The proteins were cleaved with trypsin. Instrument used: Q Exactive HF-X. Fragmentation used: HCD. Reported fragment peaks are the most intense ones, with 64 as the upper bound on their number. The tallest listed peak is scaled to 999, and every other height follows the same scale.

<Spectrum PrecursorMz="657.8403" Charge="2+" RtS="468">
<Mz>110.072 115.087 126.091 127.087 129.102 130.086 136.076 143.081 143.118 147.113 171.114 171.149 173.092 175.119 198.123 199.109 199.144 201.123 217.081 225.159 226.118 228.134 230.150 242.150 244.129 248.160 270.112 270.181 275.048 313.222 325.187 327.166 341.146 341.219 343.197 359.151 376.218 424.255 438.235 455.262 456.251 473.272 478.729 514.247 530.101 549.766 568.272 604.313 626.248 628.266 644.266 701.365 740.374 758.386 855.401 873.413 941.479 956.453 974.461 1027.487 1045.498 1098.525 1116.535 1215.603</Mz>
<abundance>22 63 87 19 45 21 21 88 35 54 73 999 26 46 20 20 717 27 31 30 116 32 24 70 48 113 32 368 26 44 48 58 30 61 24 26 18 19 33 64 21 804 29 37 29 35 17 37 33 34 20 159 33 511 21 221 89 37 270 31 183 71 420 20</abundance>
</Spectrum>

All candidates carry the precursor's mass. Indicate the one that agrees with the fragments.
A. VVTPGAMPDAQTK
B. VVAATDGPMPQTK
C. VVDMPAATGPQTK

Choice B (VVAATDGPMPQTK).

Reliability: 0.99
Peak assignments:
- 147.113: y1 +K
- 248.160: y2 +T
- 376.218: y3 +Q
- 473.272: y4 +P
- 604.313: y5 +M
- 701.365: y6 +P
- 758.386: y7 +G
- 873.413: y8 +D
- 974.461: y9 +T
- 1045.498: y10 +A
- 1116.535: y11 +A
- 1215.603: y12 +V
- 199.144: b2 +VV
- 270.181: b3 +A
- 341.219: b4 +A
- 129.102: y1-H2O
- 130.086: y1-NH3
- 230.150: y2-H2O
- 455.262: y4-H2O
- 740.374: y7-H2O
- 855.401: y8-H2O
- 956.453: y9-H2O
- 478.729: y9-H2O^2
- 1027.487: y10-H2O
- 514.247: y10-H2O^2
- 1098.525: y11-H2O
- 549.766: y11-H2O^2
- 424.255: b5-H2O
- 171.149: a2
- 313.222: a4
- 115.087: internal AA-CO
- 143.081: internal AA
- 143.118: internal VA-CO
- 171.114: internal VA
- 173.092: internal AT
- 198.123: internal PQ-CO
- 217.081: internal TD
- 226.118: internal PQ
- 242.150: internal VAA
- 244.129: internal AAT
- 327.166: internal PQT
- 343.197: internal VAAT